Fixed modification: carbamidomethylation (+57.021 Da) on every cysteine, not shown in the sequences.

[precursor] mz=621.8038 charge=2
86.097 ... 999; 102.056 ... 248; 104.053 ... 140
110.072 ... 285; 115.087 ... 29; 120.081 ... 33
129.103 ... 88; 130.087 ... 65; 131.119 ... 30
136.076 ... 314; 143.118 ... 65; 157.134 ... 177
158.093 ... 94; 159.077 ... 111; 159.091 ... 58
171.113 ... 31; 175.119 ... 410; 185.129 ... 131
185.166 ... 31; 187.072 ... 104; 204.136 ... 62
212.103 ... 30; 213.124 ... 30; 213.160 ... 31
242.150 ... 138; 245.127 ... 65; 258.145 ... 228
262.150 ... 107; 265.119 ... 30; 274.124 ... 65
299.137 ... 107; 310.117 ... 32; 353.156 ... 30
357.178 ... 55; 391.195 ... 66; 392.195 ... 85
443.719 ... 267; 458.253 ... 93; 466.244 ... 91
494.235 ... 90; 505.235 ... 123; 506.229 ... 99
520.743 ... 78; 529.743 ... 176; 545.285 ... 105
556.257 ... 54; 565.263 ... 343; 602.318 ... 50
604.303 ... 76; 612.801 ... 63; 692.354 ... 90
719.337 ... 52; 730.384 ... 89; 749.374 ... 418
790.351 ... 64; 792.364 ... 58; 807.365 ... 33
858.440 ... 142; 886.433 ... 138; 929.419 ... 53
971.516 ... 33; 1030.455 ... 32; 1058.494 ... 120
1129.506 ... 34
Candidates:
  IAGDHGFSPWR (prob. 99%)
Modifications: none
Molecular formula: C57H79N17O15
Monoisotopic mass: 1241.5942 Da
Matched intensity: 58%
Backbone bonds with an ion: 9 of 10
From protein: Peptidyl-tRNA hydrolase (pth, A1B1H5)
Location: 29-39
Organism: Paracoccus denitrificans
Precursor neutral mass: 1241.593 Da
Order taken from the database: P9-W10
Fragment ions: 86.097 = imm L/I; 749.374 = y6; 175.119 = y1; 565.263 = y10(2+); 110.072 = imm H; 443.719 = y7(2+); 157.134 = a2; 529.743 = y9(2+); 886.433 = y7; 242.150 = b3; 185.129 = b2; 545.285 = y4; 158.093 = y1-NH3; 458.253 = y3; 466.244 = a5; 692.354 = y5; 494.235 = b5; 520.743 = y9-H2O(2+); 612.801 = parent-H2O(2+); 159.091 = imm W; 357.178 = b4; 556.257 = y10-H2O(2+); 120.081 = imm F; 310.117 = int(GDH)
Probably mixed in: TGVIYYENDSDVNESR [z=3] - 159.077 = b2; 258.145 = b3; 262.150 = y2; 391.195 = y3; 505.235 = y4; 604.303 = y5; 719.337 = y6

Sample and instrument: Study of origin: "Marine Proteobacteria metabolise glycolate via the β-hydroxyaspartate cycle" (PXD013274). The sample is from Paracoccus denitrificans PD1222. Sample conditions: strain: PD1222; material: cells; time: mid-exponential phase; extract: SDS lysate, tryptic peptides (SP3). The proteins had been digested by trypsin. MS used: Q Exactive.